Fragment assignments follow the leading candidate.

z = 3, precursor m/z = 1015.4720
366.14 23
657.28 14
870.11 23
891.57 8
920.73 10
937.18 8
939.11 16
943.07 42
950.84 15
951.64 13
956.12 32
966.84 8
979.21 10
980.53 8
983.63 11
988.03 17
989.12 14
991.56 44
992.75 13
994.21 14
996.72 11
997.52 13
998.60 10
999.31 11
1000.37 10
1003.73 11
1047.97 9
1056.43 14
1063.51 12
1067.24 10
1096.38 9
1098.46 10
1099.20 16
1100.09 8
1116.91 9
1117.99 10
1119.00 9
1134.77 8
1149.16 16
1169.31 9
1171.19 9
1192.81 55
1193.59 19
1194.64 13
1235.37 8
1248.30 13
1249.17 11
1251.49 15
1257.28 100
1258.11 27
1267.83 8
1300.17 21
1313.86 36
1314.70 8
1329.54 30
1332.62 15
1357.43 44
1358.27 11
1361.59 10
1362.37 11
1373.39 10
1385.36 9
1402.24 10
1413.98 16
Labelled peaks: 891.57: y7+, 920.73: y14++, 956.12: y15++, 1047.97: y17++, 1098.46: y18++, 1149.16: y19++, 1192.81: y20++, 1257.28: y21++, 1313.86: y22++, 1357.43: y23++, 1413.98: y24++, 943.07: y24+++, 1385.36: b24++, 991.56: y16++ or b17++, 1063.51: y9+ or b10+, 1134.77: b20++ or b11+
Proposed sequence: SMLSLESTTLAAQHC[+71.0371]C[+71.0371]YGDNM[+15.9949]QLITR (confidence 0.90)
Organism: Mus musculus
Precursor neutral mass: 3043.394 Da

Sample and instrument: The biological source of the sample is Mus musculus. Conditions of this sample: material: purified recombinant protein (ISM1-His); genotype: recombinant His-tagged Ism1; method: LC-MS, 6220 time-of-flight. The digest was prepared with trypsin. Fragmentation | CID. Fragment m/z values are accurate only to about 0.5.